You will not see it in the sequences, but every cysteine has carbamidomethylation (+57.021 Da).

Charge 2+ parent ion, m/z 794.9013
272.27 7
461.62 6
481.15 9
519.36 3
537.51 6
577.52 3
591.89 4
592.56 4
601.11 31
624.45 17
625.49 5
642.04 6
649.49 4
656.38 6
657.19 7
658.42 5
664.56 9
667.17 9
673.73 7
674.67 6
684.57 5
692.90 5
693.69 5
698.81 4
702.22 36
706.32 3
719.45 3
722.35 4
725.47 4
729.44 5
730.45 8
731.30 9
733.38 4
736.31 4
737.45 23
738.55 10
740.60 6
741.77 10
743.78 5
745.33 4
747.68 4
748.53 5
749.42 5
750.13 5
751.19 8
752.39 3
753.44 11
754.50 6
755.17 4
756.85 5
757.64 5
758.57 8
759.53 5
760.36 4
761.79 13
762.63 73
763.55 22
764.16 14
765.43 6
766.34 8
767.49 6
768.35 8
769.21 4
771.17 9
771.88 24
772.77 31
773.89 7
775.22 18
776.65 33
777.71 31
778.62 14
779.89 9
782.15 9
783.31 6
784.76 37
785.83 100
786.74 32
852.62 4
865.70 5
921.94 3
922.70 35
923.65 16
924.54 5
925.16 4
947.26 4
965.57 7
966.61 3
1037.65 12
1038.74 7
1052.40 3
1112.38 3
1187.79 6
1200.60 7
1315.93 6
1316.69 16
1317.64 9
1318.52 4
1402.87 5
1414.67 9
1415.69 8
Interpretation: SVSDYDGKLSSFKR, 99%
PTMs: none
Calculated mass: 1587.7893 Da
Precursor error: -0.8 ppm
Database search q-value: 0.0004
Protein match: Protein disulfide-isomerase (P4hb, P09103)
Protein positions: 266-279
Organism: Mus musculus
Residues the ladder does not order: S1-V2, S3-D4, S11-K13
Peak identities: 537.51 = y(4), 624.45 = y(5), 737.45 = y(6), 865.70 = y(7), 922.70 = y(8), 1037.65 = y(9), 1200.60 = y(10), 601.11 = y(10) 2+, 1402.87 = y(12), 702.22 = y(12) 2+, 667.17 = b(6), 852.62 = b(8), 965.57 = b(9), 1414.67 = b(13), 719.45 = y(6)-H2O, 706.32 = b(7)-H2O, 785.83 = prec-H2O 2+, 625.49 = y(5) M+1, 738.55 = y(6) M+1, 923.65 = y(8) M+1, 966.61 = b(9) M+1, 1038.74 = y(9) M+1, 1415.69 = b(13) M+1

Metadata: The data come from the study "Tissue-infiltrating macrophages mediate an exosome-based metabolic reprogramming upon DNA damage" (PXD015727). Organism: Mus musculus. Sample details: run type: fraction series; material: bone marrow-derived macrophage conditioned medium; medium: serum-free medium; time: 24 hours culture; extract: SDS-PAGE gel slices, in-gel trypsin digest. Proteolytic enzyme: trypsin. MS instrument: LTQ Orbitrap. Fragment m/z values are accurate only to about 0.5.